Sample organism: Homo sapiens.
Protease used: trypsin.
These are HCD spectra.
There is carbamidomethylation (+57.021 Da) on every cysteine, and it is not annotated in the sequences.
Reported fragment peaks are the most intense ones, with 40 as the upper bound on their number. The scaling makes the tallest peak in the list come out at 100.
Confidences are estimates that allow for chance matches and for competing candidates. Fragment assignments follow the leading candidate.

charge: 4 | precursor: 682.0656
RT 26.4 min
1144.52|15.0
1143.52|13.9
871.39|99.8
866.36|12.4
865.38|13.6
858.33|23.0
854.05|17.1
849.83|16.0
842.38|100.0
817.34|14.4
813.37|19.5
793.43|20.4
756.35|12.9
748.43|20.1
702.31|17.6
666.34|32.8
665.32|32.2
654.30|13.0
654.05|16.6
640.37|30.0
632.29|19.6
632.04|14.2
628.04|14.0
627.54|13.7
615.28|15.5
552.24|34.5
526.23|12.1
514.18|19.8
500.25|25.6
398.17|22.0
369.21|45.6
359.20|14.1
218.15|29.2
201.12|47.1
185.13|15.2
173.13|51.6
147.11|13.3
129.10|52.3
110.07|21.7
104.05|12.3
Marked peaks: 147.11: y1; 552.24: y5; 665.32: y6; 793.43: y7; 813.37: y21^3; 842.38: y22^3; 632.04: y22^4; 871.39: y23^3; 201.12: b2; 129.10: y1-H2O; 173.13: a2; 632.29: y22^4 13C
Top candidate: LSSGN[Deamidated]EENKKEEDNDEIKIGTSCK, 30%; or LSSGNEENKKEEDN[Deamidated]DEIKIGTSCK, 30%; or LSSGNEEN[Deamidated]KKEEDNDEIKIGTSCK, 30%
From protein: Cysteine and histidine-rich domain-containing protein 1 (CHORDC1, Q9UHD1)
Residues: 135-158
Taxon: Homo sapiens